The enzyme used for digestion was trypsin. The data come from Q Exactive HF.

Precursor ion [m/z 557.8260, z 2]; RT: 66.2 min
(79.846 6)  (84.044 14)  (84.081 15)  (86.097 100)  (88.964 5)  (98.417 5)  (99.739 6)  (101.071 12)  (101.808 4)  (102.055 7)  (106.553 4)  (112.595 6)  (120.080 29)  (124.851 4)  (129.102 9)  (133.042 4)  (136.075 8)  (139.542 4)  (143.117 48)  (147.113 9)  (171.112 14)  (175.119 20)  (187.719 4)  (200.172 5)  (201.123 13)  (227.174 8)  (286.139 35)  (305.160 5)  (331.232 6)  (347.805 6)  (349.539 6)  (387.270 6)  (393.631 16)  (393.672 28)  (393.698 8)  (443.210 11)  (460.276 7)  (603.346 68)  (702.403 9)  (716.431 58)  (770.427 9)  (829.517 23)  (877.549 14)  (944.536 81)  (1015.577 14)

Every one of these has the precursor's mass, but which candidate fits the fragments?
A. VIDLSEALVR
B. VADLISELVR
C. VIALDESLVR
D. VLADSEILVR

The answer is B.

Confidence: 99%
Interpreted peaks: 175.119 y1; 387.270 y3; 603.346 y5; 716.431 y6; 829.517 y7; 944.536 y8; 1015.577 y9; 171.112 b2; 286.139 b3; 143.117 a2; 201.123 internal IS; 227.174 internal LI; 84.044 imm(E-H2O); 86.097 imm(L/I); 102.055 imm(E)